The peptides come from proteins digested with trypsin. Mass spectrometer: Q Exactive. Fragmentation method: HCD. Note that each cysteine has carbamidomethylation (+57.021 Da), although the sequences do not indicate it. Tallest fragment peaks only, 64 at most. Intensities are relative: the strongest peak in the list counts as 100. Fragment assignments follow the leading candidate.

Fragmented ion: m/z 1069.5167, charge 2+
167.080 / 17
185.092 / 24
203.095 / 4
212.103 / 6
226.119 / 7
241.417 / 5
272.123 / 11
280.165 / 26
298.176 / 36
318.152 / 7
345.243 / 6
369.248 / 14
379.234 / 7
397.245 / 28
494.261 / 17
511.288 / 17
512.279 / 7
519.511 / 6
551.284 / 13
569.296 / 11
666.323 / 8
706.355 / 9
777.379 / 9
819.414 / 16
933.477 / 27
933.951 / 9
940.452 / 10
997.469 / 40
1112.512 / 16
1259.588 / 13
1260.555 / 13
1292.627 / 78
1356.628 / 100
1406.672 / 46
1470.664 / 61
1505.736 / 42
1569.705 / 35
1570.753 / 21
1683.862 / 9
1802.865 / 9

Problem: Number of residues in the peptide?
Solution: Number of residues: 20.

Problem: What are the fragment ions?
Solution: 706.36 is y6, 777.38 is y7, 940.45 is y8, 997.47 is y9, 1112.51 is y10, 1259.59 is y11, 1356.63 is y12, 1470.66 is y13, 933.95 is y17(2+), 272.12 is b3, 569.30 is b6, 933.48 is y9-CH4SO, 1292.63 is y12-CH4SO, 1406.67 is y13-CH4SO, 1505.74 is y14-CH4SO, 551.28 is b6-H2O, 280.17 is internal PSI-H2O, 298.18 is internal PSI, 397.25 is internal VPSI, 511.29 is internal PSIVN

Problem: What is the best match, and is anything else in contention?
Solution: DGVPSIVNPFDGYALEM[+15.9949]AAR
Confidence in the match: 0.99

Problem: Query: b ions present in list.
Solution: b3 and b6.